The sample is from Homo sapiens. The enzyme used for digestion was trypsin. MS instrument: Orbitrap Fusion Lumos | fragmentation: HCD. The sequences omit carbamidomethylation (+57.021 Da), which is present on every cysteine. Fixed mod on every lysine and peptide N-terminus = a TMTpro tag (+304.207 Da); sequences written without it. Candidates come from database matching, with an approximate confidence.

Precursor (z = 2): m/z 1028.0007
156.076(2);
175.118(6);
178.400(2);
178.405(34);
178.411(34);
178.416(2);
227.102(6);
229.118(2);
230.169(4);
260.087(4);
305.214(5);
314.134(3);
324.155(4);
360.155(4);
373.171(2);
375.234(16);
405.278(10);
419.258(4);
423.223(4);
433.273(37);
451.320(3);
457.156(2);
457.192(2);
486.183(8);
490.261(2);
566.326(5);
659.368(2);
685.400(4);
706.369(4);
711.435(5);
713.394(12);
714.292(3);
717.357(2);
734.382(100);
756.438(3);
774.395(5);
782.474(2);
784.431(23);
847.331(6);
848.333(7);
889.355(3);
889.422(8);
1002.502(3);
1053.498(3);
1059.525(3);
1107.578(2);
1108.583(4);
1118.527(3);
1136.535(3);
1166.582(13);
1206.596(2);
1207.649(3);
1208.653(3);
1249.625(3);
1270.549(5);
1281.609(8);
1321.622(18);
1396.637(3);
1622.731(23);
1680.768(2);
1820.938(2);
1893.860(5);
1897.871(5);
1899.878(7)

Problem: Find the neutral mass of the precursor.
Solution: 2053.987 Da = 2 × (m/z − 1.00728).

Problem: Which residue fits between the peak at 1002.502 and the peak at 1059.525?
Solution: The distance between the peaks is 57.023, which fits the residue mass of glycine (G), 57.021.

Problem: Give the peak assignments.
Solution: y1 (175.118); y3 (375.234); y4 (490.261); y6 (734.382); y9 (1053.498); y10 (1166.582); y11 (1281.609); y12 (1396.637); y14 (1622.731); b1 (433.273); b3 (659.368); b4 (774.395); b5 (889.422); b6 (1002.502); b7 (1059.525); b8 (1206.596); b9 (1321.622); b12 (1680.768); y6-NH3 (717.357); a1 (405.278); internal PE (227.102); internal DL (229.118); internal FDP (360.155); internal PEDD (457.156); tag ion (305.214)

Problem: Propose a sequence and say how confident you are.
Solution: QPEDDLGFDPFDVTR
How sure: high

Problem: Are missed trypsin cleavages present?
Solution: There are none.

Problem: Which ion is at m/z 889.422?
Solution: m/z 889.422 is b5: the first 5 residues (QPEDD), charge 1+.

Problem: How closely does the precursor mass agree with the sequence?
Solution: Calculated m/z: 1028.0031; error: -2.4 ppm.